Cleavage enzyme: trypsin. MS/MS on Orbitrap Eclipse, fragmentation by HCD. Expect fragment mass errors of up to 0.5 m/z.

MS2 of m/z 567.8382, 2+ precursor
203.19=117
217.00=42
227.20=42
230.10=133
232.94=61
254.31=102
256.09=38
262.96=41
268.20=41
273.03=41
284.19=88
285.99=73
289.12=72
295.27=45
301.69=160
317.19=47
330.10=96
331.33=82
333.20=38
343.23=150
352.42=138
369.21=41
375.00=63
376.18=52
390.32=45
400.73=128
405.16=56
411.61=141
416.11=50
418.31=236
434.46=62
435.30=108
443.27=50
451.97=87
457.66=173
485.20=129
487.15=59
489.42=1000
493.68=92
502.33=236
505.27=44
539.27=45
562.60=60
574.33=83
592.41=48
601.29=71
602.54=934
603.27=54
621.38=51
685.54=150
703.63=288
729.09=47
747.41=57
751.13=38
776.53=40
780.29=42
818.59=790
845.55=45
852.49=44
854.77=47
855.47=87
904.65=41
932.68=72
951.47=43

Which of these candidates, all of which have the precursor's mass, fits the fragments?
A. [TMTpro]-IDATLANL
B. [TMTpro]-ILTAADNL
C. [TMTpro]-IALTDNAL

The peptide is [TMTpro]-IALTDNAL (C).

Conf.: 99%
Fragment annotation: 203.19 (y2); 317.19 (y3); 390.32 (a1); 418.31 (b1); 489.42 (b2); 602.54 (b3); 685.54 (b4-H2O); 703.63 (b4); 818.59 (b5); 904.65 (a6); 932.68 (b6)